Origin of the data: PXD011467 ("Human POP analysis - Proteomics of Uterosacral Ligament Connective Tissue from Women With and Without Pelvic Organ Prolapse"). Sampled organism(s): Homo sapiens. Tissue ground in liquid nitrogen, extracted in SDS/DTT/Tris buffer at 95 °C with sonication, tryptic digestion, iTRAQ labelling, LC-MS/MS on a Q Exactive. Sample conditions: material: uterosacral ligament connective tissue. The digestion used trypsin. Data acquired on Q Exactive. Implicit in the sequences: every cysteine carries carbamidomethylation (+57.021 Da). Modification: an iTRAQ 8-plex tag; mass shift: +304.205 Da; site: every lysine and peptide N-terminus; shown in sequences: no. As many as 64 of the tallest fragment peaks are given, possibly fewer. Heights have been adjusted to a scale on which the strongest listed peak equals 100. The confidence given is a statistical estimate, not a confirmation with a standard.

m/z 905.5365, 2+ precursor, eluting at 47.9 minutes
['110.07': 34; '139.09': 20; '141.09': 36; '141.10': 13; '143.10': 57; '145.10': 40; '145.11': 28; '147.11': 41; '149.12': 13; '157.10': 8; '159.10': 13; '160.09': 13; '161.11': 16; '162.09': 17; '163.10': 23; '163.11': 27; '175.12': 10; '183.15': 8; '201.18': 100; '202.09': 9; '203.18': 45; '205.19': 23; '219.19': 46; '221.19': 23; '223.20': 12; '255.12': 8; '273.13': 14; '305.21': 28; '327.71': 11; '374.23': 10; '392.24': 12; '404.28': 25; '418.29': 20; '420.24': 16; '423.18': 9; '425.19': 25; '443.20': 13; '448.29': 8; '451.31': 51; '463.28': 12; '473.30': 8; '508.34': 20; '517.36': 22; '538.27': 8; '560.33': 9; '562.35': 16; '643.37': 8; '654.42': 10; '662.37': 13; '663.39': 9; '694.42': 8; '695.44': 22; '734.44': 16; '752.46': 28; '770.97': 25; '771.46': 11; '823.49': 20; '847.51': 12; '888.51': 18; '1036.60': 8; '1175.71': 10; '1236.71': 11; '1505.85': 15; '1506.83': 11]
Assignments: intact tag 305.21; y1 451.31; b2 473.30; b3 560.33; b4-H2O 643.37; y3 695.44; y4 752.46; y5 823.49; b6 888.51; y7 1036.60
Leading candidate: PASTLNVAGPFK
Conf.: fairly high, 90%
Competing matches: -
Molecular formula: C69[13C]14H136N20[15N]2O22 | Theoretical neutral mass: 1809.0610 Da | Cleavages seen: 8 of 11 | Precursor neutral mass: 1809.058 Da | Residues the ladder does not order: P1-A2, T4-L5, P10-F11